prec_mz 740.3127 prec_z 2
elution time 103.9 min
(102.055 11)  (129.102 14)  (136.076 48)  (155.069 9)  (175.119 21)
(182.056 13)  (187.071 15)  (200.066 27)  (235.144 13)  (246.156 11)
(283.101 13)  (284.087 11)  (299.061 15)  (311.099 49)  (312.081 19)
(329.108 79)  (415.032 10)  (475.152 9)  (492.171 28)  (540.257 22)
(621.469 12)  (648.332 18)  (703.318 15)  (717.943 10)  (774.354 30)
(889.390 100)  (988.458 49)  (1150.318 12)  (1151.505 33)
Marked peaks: 175.119 y1, 246.156 y2, 540.257 y4, 703.318 y5, 774.354 y6, 889.390 y7, 988.458 y8, 1151.505 y9, 200.066 b2, 329.108 b3, 492.171 b4, 182.056 b2-H2O, 311.099 b3-H2O, 312.081 b3-NH3, 475.152 b4-NH3, 187.071 int. GE, 102.055 Imm-E, 136.076 Imm-Y
Rank 1: (fo)-NGEYVDAYYMAR
Conf.: 75%
Close rivals: other, probability 25%
Observed mass: 1478.611 Da

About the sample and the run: Protein digestion was performed with trypsin. Instrument: Q Exactive (fragmentation by HCD).